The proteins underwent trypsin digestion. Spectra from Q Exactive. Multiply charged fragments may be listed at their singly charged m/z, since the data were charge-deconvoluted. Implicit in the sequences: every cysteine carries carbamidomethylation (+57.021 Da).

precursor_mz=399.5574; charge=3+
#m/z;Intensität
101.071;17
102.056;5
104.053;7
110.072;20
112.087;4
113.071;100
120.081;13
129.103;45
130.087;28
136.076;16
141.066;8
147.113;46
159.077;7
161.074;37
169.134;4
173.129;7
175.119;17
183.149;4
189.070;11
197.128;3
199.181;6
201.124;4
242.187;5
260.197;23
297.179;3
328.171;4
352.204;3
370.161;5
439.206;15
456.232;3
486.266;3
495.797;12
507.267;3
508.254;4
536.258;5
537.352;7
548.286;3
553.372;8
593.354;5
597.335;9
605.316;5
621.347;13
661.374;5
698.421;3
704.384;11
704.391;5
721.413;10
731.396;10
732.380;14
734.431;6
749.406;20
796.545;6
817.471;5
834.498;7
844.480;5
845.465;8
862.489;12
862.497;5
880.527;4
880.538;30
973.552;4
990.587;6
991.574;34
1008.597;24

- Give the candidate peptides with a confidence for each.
  GMQGNRPPVLK (99%)

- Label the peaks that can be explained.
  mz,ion
101.07,immonium Q
104.05,immonium M
112.09,immonium R-NH3
129.10,y1-H2O+
130.09,y1-NH3+
147.11,y1+
161.07,a2+
189.07,b2+
242.19,y2-H2O+
260.20,y2+
328.17,int. GNR
456.23,int. QGNR
553.37,y5+
880.54,y8+
991.57,y9-NH3+
1008.60,y9+

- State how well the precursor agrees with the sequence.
  The calculated m/z equals 399.5571; accordingly, the error equals +0.7 ppm.

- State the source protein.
  Uncharacterized protein (Tb11.01.5780, Q382B8), residues 522 to 532.